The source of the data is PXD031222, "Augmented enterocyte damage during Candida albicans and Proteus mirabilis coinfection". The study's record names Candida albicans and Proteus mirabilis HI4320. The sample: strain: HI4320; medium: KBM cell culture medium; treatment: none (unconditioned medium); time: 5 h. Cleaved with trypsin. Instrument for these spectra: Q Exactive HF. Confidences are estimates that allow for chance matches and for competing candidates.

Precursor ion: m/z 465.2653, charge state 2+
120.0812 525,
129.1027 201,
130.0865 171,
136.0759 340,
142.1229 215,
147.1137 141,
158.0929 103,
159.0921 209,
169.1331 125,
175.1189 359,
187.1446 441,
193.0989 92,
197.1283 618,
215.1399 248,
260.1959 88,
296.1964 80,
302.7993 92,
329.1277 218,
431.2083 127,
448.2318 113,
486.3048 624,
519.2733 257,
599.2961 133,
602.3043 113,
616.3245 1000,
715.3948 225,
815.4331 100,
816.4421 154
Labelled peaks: 616.3245 (y5), 197.1283 (b2-H2O), 187.1446 (a2), 175.1189 (y1), 519.2733 (y4), 215.1399 (b2), 715.3948 (y6), 329.1277 (PAC[+57.0215] internal), 816.4421 (y7), 599.2961 (y5-NH3), 431.2083 (y3-NH3), 448.2318 (y3), 158.0929 (y1-NH3), 296.1964 (b3-H2O)
Leading candidate: ITVPAC[+57.0215]LR
Estimated probability: 99%
Not ruled out: n/a
Modifications: carbamidomethylation on C6; Molecular formula: C40H72N12O11S; Theoretical neutral mass: 928.5164 Da; Precursor mass error: -0.4 ppm; Matched intensity: 57%; Backbone bonds with an ion: 6 of 7; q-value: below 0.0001; Protein match: Phosphate acyltransferase (plsX, B4ETC6); Position in protein: 19-26; Species: Proteus mirabilis; Observed mass: 928.516 Da; Stretches of unproven order: C6-L7